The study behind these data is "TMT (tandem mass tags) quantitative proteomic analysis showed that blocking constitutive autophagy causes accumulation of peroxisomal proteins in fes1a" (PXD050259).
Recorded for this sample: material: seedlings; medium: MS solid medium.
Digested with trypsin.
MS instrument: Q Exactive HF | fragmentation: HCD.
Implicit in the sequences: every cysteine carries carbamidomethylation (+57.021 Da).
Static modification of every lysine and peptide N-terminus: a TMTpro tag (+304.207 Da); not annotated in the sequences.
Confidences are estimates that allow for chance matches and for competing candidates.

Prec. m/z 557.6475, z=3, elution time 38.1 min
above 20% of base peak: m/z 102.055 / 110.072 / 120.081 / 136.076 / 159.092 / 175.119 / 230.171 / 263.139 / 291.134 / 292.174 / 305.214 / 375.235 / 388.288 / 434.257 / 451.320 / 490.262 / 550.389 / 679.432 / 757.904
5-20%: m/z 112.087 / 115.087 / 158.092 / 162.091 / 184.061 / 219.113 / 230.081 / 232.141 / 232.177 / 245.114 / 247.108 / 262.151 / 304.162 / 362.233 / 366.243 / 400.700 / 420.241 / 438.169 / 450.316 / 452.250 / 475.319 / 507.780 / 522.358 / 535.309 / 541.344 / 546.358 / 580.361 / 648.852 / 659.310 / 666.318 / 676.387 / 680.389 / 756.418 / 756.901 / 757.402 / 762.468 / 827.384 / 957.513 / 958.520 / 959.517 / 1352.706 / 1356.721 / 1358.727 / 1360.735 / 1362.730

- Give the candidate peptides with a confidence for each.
  #1 DDKVDDLSR 99%

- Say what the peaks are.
  175.119	y1
262.151	y2
375.235	y3
490.262	y4
420.241	b1
648.852	b6^2
158.092	y1-17
112.087	Imm-R-17
305.214	intact tag